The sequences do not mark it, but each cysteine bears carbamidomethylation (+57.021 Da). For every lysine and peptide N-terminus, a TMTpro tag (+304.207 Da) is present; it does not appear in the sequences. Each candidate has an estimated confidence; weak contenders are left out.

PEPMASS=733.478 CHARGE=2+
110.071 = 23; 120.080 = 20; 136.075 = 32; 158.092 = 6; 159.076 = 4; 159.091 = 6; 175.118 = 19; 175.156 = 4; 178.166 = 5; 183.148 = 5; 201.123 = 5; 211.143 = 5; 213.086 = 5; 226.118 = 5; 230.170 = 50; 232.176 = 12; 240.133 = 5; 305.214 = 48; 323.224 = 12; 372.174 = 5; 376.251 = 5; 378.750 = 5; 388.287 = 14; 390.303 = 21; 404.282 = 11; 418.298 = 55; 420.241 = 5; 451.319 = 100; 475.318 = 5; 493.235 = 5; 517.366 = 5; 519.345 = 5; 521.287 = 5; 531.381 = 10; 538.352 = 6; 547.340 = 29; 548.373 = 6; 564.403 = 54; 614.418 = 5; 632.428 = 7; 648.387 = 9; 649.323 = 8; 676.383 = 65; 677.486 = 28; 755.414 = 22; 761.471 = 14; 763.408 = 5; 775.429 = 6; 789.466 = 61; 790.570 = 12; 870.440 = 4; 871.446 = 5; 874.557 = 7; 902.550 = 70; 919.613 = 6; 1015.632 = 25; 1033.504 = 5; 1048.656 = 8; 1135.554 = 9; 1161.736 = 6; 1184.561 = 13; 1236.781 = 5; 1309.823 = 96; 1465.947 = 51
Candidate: LEELLIK
Match probability: 45%
Competing matches: LEEILIK - 45%
The sequence fits with Ile and with Leu.
Observed mass: 1464.941 Da
Peak assignments for the leading candidate:
451.319: y1
564.403: y2
677.486: y3
790.570: y4
919.613: y5
1048.656: y6
418.298: b1
547.340: b2
676.383: b3
789.466: b4
902.550: b5
1015.632: b6
390.303: a1
519.345: a2
648.387: a3
761.471: a4
874.557: a5
1465.947: precursor
372.174: int(EEL)
305.214: whole tag

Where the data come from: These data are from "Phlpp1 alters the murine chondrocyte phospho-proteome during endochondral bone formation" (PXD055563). Origin (species): Mus musculus. Sample conditions: material: chondrocytes; extract: total protein (unenriched); fraction: 12. Protein digestion was performed with trypsin. The experiment used Orbitrap Fusion Lumos as its mass spectrometer.